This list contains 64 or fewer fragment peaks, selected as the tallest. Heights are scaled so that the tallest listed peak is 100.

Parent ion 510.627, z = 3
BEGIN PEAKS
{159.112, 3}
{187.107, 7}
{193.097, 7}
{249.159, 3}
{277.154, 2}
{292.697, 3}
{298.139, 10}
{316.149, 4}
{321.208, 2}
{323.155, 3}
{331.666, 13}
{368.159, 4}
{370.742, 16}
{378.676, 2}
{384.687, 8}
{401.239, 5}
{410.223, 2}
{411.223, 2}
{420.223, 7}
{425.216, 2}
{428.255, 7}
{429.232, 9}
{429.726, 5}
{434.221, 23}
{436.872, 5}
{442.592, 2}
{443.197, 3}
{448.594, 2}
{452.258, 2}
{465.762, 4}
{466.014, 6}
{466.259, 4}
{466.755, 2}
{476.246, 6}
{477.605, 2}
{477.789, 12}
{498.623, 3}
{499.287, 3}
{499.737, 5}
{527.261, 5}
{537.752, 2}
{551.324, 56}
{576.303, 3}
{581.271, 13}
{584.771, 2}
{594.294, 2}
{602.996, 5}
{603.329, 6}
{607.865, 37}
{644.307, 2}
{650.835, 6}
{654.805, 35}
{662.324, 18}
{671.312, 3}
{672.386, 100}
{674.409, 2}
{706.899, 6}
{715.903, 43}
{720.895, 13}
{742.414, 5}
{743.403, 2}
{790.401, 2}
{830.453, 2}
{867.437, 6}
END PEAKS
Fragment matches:
292.697	y5++
321.208	y6++
370.742	y7++
428.255	y8++
477.789	y9++
551.324	y10++
607.865	y11++
672.386	y12++
448.594	y12+++
715.903	y13++
477.605	y13+++
187.107	b2+
316.149	b3+
429.232	b4+
576.303	b5+
790.401	b7+
706.899	y13-H2O++
298.139	b3-H2O+
411.223	b4-H2O+
159.112	a2+
401.239	a4+
Call: VSEIFVDVGPIAKR
Match confidence: 99%
Runners-up: none
Modified residues: none | Theoretical neutral mass: 1528.8613 Da | Share of listed intensity explained: 57% | Bond coverage: 9 of 13 | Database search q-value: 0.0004 | Observed mass: 1528.859 Da

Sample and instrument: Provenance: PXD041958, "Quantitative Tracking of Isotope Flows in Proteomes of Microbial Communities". Sample conditions: organism: acid mine drainage microbial community; material: biofilm; time: time point 0; setting: laboratory bioreactor, 40 °C, aerobic. Digestion enzyme: trypsin. Setup: LTQ Orbitrap Velos, CID.